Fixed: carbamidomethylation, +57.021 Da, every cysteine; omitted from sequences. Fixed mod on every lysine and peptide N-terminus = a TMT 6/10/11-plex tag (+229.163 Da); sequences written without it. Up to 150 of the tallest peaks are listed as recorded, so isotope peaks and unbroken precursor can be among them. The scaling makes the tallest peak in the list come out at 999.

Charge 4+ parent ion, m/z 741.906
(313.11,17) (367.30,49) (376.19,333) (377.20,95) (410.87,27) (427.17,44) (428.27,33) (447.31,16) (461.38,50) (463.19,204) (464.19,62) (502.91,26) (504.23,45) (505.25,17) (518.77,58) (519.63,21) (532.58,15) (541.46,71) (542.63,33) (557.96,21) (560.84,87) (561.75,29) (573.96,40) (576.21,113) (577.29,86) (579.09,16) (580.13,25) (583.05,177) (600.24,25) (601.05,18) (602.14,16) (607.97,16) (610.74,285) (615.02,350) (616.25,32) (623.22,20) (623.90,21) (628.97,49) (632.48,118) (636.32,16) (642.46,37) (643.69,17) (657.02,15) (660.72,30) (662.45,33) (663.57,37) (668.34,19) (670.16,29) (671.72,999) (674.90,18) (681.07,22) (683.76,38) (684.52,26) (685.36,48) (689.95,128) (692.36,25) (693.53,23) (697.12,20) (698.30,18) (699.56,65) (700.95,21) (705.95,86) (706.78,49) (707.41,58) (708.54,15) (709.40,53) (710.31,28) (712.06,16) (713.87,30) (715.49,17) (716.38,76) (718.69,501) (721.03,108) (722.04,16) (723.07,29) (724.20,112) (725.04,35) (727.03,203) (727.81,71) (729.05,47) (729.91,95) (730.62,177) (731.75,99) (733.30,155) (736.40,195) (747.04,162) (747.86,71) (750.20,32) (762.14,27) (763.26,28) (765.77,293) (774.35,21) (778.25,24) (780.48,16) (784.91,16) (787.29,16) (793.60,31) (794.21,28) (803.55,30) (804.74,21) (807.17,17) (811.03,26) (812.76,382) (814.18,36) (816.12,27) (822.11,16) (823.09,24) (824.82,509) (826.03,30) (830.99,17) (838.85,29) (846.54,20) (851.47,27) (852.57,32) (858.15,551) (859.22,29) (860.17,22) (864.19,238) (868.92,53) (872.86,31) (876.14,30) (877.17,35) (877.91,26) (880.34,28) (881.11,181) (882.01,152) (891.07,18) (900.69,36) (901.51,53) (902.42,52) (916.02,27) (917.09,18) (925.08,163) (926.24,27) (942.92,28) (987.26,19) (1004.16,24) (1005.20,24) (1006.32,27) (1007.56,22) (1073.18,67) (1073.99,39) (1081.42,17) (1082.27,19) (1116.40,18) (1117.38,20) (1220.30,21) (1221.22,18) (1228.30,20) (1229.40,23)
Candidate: AYFILDEFLMGGDVQDTSKK
Confidence in the match: 0.99
PTMs: only the fixed ones
Molecular formula: C127[13C]12H217N26[15N]3O39S
Intensity explained: 32%
Bond coverage: 9 of 19
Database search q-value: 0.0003
From protein: AP-1 complex subunit sigma-1A (Ap1s1, P61967)
Order not shown by the fragments: A1-I4, L5-D6, E7-L9, V14-S18
Peak identities:
376.19,y1
377.20,y1+i
583.05,a3 or y6²⁺
632.48,y7²⁺
671.72,y14³⁺
689.95,y8²⁺
718.69,y9²⁺
724.20,b4
725.04,b4+i
733.30,y2
747.04,y10²⁺
765.77,b11²⁺
812.76,y11²⁺

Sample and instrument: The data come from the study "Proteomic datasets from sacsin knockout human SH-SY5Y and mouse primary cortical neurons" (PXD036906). Organism(s): Mus musculus. Proteins were subjected to digestion with trypsin. The fragmentation method was CID. Low-resolution MS/MS; allow 0.5 m/z on fragment masses.